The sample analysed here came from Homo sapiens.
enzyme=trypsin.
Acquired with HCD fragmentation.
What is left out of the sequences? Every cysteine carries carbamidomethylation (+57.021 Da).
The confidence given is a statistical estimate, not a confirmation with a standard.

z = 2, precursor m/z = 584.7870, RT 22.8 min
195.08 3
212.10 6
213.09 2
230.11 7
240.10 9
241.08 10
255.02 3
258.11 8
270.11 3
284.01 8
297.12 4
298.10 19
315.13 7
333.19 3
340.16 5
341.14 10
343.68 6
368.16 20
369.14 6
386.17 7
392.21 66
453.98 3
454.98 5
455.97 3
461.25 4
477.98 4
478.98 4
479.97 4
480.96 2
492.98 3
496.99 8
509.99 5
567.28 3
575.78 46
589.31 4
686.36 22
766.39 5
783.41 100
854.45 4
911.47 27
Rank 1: QEGAPPQQSAR [0.99]
Theoretical neutral mass: 1167.5632 Da | Matched intensity: 82% | Organism: Homo sapiens
Peak annotations: 230.11 is a2, 240.10 is b2-H2O, 241.08 is b2-NH3, 258.11 is b2, 297.12 is b3-H2O, 298.10 is b3-NH3, 315.13 is b3, 333.19 is y3, 343.68 is y6^2+, 368.16 is b4-H2O, 369.14 is b4-NH3, 386.17 is b4, 392.21 is y7^2+, 461.25 is y4, 575.78 is prec-H2O^2+, 589.31 is y5, 686.36 is y6, 766.39 is y7-NH3, 783.41 is y7, 854.45 is y8, 911.47 is y9